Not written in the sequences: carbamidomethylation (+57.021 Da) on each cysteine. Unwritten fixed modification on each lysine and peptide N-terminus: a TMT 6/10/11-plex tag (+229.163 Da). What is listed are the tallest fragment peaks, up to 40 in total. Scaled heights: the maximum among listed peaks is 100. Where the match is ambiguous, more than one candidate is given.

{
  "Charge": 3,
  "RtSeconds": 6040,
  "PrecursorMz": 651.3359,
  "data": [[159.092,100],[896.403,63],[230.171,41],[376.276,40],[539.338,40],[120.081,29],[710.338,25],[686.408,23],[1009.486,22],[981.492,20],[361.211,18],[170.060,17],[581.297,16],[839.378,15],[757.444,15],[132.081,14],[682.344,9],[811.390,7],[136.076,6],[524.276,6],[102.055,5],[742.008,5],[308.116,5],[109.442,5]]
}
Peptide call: MYGEEGLWAFYK [firm]
Mods: only the fixed ones; Theoretical neutral mass: 1950.9956 Da; Mass error: -5.0 ppm; Backbone bonds with an ion: 11 of 11; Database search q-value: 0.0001; Source protein: Solute carrier family 25 member 3 (slc25a3b, Q7ZV45); Taxon: Danio rerio; Order not shown by the fragments: none
Fragment matches: 102.055 = immonium E; 120.081 = immonium F; 136.076 = immonium Y; 159.092 = immonium W; 230.171 = cleaved tag; 361.211 = b1; 376.276 = y1; 524.276 = b2; 539.338 = y2; 581.297 = b3; 682.344 = a4; 686.408 = y3; 710.338 = b4; 757.444 = y4; 811.390 = a5; 839.378 = b5; 896.403 = b6; 981.492 = a7; 1009.486 = b7

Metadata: In terms of species, the sample is from Danio rerio. Experimental condition: material: liver; time: 21 days exposure. Proteins were proteolysed with trypsin. Data acquired on Q Exactive.